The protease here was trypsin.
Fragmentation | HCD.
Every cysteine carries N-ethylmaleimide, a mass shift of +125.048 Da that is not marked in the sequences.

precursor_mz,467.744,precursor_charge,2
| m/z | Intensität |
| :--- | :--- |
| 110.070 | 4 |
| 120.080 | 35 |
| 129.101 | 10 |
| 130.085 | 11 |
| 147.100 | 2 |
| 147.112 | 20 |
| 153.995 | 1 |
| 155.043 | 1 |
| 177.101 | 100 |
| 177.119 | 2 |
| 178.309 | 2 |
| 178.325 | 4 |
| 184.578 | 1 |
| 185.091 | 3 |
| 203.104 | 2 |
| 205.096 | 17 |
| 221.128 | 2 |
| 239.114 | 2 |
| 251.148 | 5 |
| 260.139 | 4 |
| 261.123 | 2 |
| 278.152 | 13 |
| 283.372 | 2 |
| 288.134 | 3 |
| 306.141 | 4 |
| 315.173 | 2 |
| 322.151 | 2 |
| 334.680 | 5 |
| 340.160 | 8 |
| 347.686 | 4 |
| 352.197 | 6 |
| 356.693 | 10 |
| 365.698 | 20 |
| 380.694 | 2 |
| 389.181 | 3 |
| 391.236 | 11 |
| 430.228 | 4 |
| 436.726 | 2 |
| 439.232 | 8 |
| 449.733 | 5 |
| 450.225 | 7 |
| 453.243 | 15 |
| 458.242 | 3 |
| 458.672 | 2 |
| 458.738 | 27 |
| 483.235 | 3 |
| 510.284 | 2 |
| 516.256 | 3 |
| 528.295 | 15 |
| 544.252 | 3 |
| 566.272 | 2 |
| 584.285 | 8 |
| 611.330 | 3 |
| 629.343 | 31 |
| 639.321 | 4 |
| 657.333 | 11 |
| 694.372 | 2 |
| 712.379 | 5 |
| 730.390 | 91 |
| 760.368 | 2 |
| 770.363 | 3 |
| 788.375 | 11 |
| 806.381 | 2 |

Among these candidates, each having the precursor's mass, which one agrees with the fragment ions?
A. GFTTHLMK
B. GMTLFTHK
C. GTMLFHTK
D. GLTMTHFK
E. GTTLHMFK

Answer A: GFTTHLMK.

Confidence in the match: 0.99
Annotated peaks:
- y1, 147.112
- y2, 278.152
- y3, 391.236
- y4, 528.295
- y5, 629.343
- y5(2+), 315.173
- y6, 730.390
- y6(2+), 365.698
- y7(2+), 439.232
- b2, 205.096
- b3, 306.141
- b5, 544.252
- b6, 657.333
- b7, 788.375
- y1-H2O, 129.101
- y1-NH3, 130.085
- y2-H2O, 260.139
- y2-NH3, 261.123
- y4-H2O, 510.284
- y5-H2O, 611.330
- y6-H2O, 712.379
- y6-H2O(2+), 356.693
- y7-H2O(2+), 430.228
- b3-H2O, 288.134
- b4-H2O, 389.181
- b6-H2O, 639.321
- b7-H2O, 770.363
- a2, 177.101
- a5, 516.256
- p-H2O(2+), 458.738
- int(TT-H2O), 185.091
- int(TT), 203.104
- int(TH), 239.114
- int(HL), 251.148
- int(TTH-H2O), 322.151
- int(TTH), 340.160
- int(THL), 352.197
- int(TTHL), 453.243
- int(THLM), 483.235
- imm H, 110.070
- imm F, 120.080